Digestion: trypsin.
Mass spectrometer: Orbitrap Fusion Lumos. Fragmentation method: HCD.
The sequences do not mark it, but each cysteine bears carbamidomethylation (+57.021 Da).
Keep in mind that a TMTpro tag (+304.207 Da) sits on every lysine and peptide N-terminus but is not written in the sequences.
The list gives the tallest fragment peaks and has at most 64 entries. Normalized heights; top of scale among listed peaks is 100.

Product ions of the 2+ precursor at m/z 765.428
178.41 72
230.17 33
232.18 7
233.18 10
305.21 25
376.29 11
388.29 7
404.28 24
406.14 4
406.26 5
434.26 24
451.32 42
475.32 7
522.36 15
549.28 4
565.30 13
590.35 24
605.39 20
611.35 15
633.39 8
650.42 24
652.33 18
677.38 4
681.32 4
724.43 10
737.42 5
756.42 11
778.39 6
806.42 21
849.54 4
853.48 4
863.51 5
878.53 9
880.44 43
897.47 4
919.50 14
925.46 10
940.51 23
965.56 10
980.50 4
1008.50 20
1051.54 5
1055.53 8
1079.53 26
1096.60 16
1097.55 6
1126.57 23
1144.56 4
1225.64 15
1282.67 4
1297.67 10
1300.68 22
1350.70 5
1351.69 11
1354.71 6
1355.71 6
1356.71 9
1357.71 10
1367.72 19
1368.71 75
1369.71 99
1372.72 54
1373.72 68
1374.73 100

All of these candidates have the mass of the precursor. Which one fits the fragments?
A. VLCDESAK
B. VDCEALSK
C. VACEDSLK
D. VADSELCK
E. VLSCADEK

D fits best. b and y ions matched in the spectrum: 6 for A, 4 for B, 6 for C, 14 for D and 4 for E.

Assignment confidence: 0.99
Ion assignments:
305.21 tag ion
376.29 a1
404.28 b1
451.32 y1
475.32 b2
590.35 b3
611.35 y2
677.38 b4
724.43 y3
756.42 parent-H2O++
806.42 b5
853.48 y4
919.50 b6
940.51 y5
1051.54 a7
1055.53 y6
1079.53 b7
1126.57 y7